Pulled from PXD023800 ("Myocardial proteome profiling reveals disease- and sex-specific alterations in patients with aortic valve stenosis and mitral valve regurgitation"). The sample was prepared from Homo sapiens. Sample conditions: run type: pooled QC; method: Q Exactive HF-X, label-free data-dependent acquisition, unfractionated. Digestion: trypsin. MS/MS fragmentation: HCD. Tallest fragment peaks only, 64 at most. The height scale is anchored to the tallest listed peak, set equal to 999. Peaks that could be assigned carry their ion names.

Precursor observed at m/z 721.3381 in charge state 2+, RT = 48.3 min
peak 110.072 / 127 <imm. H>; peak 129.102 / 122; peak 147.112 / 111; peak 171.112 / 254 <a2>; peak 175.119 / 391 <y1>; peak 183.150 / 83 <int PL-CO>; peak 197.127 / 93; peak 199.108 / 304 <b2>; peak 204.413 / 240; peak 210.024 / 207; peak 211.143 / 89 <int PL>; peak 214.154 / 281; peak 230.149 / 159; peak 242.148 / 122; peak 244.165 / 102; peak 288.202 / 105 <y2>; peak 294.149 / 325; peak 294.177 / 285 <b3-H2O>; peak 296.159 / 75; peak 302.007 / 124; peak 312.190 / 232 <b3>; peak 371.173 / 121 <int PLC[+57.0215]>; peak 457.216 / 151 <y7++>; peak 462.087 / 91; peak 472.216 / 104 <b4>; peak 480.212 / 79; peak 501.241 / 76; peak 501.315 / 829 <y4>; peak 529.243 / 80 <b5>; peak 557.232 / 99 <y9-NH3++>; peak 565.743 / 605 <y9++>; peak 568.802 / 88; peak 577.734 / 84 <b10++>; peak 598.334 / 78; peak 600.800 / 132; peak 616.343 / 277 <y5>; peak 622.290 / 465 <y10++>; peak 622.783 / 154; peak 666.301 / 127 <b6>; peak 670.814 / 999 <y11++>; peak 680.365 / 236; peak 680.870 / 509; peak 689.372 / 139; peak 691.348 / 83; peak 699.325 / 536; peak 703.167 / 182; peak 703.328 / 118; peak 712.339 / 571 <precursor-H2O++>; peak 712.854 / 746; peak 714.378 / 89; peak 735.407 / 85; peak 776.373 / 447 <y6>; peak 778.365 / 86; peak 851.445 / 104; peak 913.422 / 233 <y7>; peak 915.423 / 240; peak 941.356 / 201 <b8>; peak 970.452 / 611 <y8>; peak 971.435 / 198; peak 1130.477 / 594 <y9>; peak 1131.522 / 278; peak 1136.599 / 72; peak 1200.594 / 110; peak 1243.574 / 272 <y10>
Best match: TPLC[+57.0215]GHC[+57.0215]N[+0.9840]NVIR - 0.99
Modifications: carbamidomethylation on C4, carbamidomethylation on C7 and deamidation on N8
Mass error: +1.0 ppm
Intensity explained: 57%
Bond coverage: 10 of 11
Protein: LIM domain-binding protein 3 (LDB3, O75112)
Species: Homo sapiens
Observed mass: 1440.662 Da
Residues the ladder does not order: N9-V10